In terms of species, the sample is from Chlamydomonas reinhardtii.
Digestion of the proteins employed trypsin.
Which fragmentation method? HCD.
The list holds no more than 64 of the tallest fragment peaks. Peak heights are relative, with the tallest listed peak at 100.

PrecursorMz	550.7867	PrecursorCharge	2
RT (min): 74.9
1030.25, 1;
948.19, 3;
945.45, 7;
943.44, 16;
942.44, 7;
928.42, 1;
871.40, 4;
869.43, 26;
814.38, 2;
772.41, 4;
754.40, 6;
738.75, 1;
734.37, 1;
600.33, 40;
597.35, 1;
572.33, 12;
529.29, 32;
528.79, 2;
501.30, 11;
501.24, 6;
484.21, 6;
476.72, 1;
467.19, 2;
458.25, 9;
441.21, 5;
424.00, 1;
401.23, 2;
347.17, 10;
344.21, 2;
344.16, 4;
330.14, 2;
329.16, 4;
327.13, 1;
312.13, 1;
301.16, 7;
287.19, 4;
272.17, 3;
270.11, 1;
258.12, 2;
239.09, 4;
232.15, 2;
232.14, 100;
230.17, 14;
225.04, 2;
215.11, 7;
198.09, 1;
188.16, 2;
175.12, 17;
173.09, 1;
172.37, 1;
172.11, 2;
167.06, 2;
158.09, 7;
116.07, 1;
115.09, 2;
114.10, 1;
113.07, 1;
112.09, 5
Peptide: (tmt)-GGGGAAPGDGR
Estimated confidence: secure
Modifications: a TMT 6/10/11-plex tag on the N-terminus
Calculated monoisotopic mass: 1099.5573 Da
Precursor mass error: +1.4 ppm
Cleavages seen: 9 of 10
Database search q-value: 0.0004
Taxon: Chlamydomonas reinhardtii
Measured neutral mass: 1099.559 Da
Order not shown by the fragments: P7-G8
Peak assignments:
112.09: imm. R-NH3
158.09: y1-NH3
175.12: y1
215.11: y2-NH3
230.17: cleaved tag
232.14: y2
270.11: PGD internal
287.19: b1
327.13: PGDG internal
329.16: y3-H2O
330.14: y3-NH3
344.21: b2
347.17: y3
401.23: b3
458.25: b4
484.21: y5-NH3
501.24: y5
501.30: a5
529.29: b5
572.33: a6
600.33: b6
754.40: b8
814.38: y10
869.43: b9